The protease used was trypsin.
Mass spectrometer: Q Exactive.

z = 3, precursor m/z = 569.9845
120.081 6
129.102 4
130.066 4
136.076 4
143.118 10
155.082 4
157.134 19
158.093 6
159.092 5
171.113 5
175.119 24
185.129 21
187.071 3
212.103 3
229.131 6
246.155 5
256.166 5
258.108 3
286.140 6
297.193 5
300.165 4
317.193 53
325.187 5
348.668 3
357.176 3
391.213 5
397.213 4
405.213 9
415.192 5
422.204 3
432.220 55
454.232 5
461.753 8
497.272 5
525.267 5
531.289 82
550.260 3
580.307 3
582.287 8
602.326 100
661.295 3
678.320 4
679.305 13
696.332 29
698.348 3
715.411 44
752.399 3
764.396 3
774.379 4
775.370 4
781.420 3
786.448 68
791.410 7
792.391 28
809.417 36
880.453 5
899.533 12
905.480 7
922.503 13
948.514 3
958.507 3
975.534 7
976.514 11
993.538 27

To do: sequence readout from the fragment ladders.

The precursor ion (m/z 569.9845, charge 3+) has a neutral mass of 1706.932 Da.

Take water plus a proton (19.018) as the start and read the y series from the C-terminus:
y1 175.119: +156.101 = R
y2 246.155: +71.036 = A
y3 317.193: +71.038 = A
y4 432.220: +115.027 = D
y5 531.289: +99.069 = V
y6 602.326: +71.037 = A
y7 715.411: +113.085 = L/I
y8 786.448: +71.037 = A
y9 899.533: +113.085 = L/I
Interval from the last y ion to the full peptide (MH+): 808.41 = a gap of unknown composition

Stepping through the b ions from the N-terminus, beginning from a proton (1.007):
b2 155.082: +154.075 = a gap that could be G + P
b3 212.103: +57.021 = G
b4 325.187: +113.084 = L/I
b5 454.232: +129.045 = E
b6 582.287: +128.055 = Q
b7 696.332: +114.045 = N
b8 809.417: +113.085 = L/I
b9 922.503: +113.086 = L/I
b10 993.538: +71.035 = A

These steps get as far as [gap 154.075]GLEQNLLALAVDAAR, leaving the gaps open. Leu and Ile weigh the same, so both are written L.

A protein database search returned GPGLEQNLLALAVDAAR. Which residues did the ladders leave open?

The gap of 154.075 is GP, calculated 154.074.
Total: 1706.932 Da calculated, 1706.932 Da from the precursor.

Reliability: 0.99
Peak assignments:
ion	m/z
y6	602.326
y5	531.289
y8	786.448
y4	432.220
y3	317.193
y7	715.411
b8	809.417
b7	696.332
b8-NH3	792.391
b10	993.538
y1	175.119
LA internal	185.129
LA-CO internal	157.134
b7-NH3	679.305
b9	922.503
y9	899.533
b10-NH3	976.514
GL-CO internal	143.118
b6	582.287
b10-H2O	975.534
b9-NH3	905.480
b8-H2O	791.410
y2-NH3	229.131
AVD internal	286.140
y1-NH3	158.093
b5	454.232
a4	297.193
y4-NH3	415.192
y2	246.155
PGLEQ internal	525.267
b4	325.187
ALA internal	256.166
GL internal	171.113
b7-H2O	678.320
y3-NH3	300.165
b2	155.082
a8	781.420
b3	212.103
EQ internal	258.108
AVDA internal	357.176
DA internal	187.071